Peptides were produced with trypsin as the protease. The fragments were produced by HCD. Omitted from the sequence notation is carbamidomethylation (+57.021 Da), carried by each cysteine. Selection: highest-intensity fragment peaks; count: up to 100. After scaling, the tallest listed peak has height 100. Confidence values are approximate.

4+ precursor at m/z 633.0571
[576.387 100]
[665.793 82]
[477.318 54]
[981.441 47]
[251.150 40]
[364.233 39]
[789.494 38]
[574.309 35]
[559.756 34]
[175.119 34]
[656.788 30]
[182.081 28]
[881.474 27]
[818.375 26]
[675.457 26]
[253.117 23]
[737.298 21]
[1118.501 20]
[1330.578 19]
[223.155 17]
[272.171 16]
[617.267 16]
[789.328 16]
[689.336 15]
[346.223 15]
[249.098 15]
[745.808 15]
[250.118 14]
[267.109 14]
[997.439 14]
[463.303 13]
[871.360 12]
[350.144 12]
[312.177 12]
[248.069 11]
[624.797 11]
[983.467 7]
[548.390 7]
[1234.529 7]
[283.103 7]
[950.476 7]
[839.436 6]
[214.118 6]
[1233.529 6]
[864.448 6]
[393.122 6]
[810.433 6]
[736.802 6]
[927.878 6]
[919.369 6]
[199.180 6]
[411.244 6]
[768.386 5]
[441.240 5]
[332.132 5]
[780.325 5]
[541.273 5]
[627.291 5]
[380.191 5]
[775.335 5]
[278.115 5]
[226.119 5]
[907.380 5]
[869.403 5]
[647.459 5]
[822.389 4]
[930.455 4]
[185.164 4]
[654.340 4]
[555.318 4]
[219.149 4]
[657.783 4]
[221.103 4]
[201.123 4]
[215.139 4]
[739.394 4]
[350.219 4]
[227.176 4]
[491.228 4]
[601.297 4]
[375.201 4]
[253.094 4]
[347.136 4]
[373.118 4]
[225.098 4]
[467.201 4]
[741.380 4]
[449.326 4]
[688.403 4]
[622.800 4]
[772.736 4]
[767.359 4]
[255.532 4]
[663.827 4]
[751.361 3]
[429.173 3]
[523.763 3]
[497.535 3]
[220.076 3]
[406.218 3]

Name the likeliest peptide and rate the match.
HLILVVNYSCPN(+0.98)HYEDYVHR
Match probability: 99%
Not ruled out: n/a

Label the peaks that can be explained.
y1 175.119; y2 312.177; y3 411.244; y4 574.309; y5 689.336; y6 818.375; y7 981.441; y7++ 491.228; y8 1118.501; y8++ 559.756; y9 1233.529; y9++ 617.267; y10 1330.578; y10++ 665.793; y11++ 745.808; y12++ 789.328; y14++ 927.878; b2 251.150; b3 364.233; b4 477.318; b5 576.387; b6 675.457; b7 789.494; y10-H2O++ 656.788; y11-H2O++ 736.802; y11-NH3++ 737.298; y12-H2O++ 780.325; y14-NH3++ 919.369; b3-H2O 346.223; a2 223.155; a4 449.326; a5 548.390; a6 647.459; int(LI-CO) 199.180; int(VN) 214.118; int(SC-CO) 220.076; int(N(+0.98)H-CO) 225.098; int(LI) 227.176; int(SC) 248.069; int(NY-CO) 250.118; int(N(+0.98)H) 253.094; int(NY) 278.115; int(PN(+0.98)H) 350.144; int(CPN(+0.98)) 373.118; y9 M+1 1234.529

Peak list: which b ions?
b2, b3, b4, b5, b6 and b7.

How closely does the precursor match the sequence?
Computed m/z 633.0549, giving +3.4 ppm error.

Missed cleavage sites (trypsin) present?
No site was missed.